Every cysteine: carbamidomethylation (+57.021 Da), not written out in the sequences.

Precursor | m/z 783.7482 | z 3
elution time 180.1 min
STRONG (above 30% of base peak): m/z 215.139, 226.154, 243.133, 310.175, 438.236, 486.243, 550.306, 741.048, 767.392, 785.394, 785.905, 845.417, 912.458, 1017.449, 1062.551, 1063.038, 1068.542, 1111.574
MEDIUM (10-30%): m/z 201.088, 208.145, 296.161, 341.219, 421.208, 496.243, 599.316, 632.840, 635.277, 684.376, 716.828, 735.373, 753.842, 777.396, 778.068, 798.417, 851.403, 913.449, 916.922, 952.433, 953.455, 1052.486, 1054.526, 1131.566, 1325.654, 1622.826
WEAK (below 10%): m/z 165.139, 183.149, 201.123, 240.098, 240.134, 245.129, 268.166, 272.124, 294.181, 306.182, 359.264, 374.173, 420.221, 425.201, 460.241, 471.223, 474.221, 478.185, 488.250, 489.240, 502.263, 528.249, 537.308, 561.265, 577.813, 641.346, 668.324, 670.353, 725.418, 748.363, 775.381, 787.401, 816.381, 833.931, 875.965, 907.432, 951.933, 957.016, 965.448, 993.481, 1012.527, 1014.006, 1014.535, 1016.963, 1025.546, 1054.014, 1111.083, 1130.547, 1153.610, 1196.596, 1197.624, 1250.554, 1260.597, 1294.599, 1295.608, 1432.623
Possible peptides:
1. KPPFEKPSIEQGVNNFVQYK 99%
Formula: C109H165N27O31
Monoisotopic mass: 2348.2165 Da
Precursor mass error: +2.7 ppm
Intensity explained: 33%
Bond coverage: 14 of 19
Protein match: Histone acetyltransferase KAT2B (KAT2B, Q92831)
Organism: Homo sapiens
Peak identities: 310.175: y2, 438.236: y3, 537.308: y4, 684.376: y5, 798.417: y6, 912.458: y7, 1068.542: y9, 1196.596: y10, 1325.654: y11, 1622.826: y14, 875.965: y15++, 1014.006: y17++, 1062.551: y18++, 1111.083: y19++, 741.048: y19+++, 226.154: b2, 599.316: b5, 1153.610: b10, 641.346: b11++, 421.208: y3-NH3, 1054.014: y18-NH3++, 208.145: b2-H2O, 306.182: b3-NH3, 632.840: b11-NH3++, 767.392: b14-H2O++, 778.068: p-NH3+++, 374.173: PFE internal, 471.223: PPFE internal, 502.263: PFEK internal

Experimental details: Species of origin: Homo sapiens. Conditions of this sample: material: peripheral blood mononuclear cell nuclear extract; treatment: none (nuclear proteome); extract: nuclear extract, FASP digest; method: label-free, SAX fractionation; fraction: SAX pH 8. The proteins were cleaved with trypsin. Fragmentation was carried out by HCD.